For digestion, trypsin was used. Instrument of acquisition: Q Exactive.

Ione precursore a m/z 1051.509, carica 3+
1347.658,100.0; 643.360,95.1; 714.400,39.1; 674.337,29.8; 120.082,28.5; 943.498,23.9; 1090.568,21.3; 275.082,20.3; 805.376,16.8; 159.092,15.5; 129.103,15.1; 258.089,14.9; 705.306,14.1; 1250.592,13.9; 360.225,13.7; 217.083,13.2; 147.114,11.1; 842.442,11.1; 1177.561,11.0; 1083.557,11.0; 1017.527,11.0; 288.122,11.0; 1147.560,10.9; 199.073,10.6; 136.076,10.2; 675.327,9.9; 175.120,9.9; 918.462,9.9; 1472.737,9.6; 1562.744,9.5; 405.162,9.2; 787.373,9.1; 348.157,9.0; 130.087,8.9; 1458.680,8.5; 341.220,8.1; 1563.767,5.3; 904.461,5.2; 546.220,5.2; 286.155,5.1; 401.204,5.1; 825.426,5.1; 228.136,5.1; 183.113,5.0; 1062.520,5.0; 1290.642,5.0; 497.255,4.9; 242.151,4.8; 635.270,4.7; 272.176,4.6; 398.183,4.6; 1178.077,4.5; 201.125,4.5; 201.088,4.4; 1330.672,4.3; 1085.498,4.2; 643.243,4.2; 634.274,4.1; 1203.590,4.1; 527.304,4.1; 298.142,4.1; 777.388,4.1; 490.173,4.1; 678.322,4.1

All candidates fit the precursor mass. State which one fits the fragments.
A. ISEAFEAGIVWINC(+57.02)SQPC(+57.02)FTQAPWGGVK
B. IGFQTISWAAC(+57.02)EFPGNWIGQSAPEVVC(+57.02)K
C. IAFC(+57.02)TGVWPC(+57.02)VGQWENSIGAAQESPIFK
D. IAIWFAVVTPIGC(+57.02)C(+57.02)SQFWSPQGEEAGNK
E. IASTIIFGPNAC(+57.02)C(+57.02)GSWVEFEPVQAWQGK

The peptide is ISEAFEAGIVWINC(+57.02)SQPC(+57.02)FTQAPWGGVK (A).

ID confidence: 99%
Fragment ions:
147.114: y_1
360.225: y_4
643.360: y_6
714.400: y_7
842.442: y_8
943.498: y_9
1090.568: y_10
1250.592: y_11
1347.658: y_12
674.337: y_12++
1562.744: y_14
201.125: b_2
401.204: b_4
805.376: b_8
918.462: b_9
1017.527: b_10
1203.590: b_11
129.103: y_1-H2O
130.087: y_1-NH3
825.426: y_8-NH3
1458.680: y_13-NH3
183.113: b_2-H2O
787.373: b_8-H2O
199.073: internal SE-H2O
201.088: internal EA
217.083: internal SE
228.136: internal IN
242.151: internal AGI
258.089: internal PC(+57.02)
275.082: internal NC(+57.02)
286.155: internal VW
288.122: internal SEA
341.220: internal AGIV
348.157: internal EAF
398.183: internal PWGG
405.162: internal PC(+57.02)F
490.173: internal NC(+57.02)SQ
497.255: internal PWGGV
705.306: internal PC(+57.02)FTQA
120.082: immonium F
159.092: immonium W